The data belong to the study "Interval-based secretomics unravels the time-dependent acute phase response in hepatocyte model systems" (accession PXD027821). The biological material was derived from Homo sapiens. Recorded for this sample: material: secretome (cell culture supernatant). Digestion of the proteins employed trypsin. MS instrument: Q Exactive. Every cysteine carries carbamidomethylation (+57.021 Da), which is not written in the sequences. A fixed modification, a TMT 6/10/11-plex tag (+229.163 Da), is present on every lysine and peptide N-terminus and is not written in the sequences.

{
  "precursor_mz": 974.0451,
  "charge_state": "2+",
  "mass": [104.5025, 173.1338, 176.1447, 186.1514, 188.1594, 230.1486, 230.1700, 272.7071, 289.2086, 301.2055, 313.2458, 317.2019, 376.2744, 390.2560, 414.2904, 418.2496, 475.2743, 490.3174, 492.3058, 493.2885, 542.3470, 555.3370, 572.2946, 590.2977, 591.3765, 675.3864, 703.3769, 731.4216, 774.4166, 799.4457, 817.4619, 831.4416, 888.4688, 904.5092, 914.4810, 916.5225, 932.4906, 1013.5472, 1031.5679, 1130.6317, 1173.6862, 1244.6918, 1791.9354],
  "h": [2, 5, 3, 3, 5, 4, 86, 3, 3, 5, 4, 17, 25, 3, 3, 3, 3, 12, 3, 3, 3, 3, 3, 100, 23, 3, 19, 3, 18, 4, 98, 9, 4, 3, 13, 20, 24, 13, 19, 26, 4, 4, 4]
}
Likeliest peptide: STGDIAGTVVPETNK
ID confidence: 99%
Other candidates: none
Modified residues: only the fixed ones | From protein: Tight junction protein 2 (TJP2, Q9UDY2) | Residues: 461-475 | Protein's organism: Homo sapiens | Measured neutral mass: 1946.076 Da | Order not fixed by the main ion series: P11-E12
Identified fragments:
376.2744: y1
490.3174: y2
591.3765: y3
817.4619: y5
916.5225: y6
1173.6862: y9
1244.6918: y10
317.2019: b1
418.2496: b2
475.2743: b3
590.2977: b4
703.3769: b5
774.4166: b6
831.4416: b7
932.4906: b8
1031.5679: b9
1130.6317: b10
799.4457: y5-H2O
572.2946: b4-H2O
914.4810: b8-H2O
1013.5472: b9-H2O
289.2086: a1
390.2560: a2
675.3864: a5
230.1700: whole tag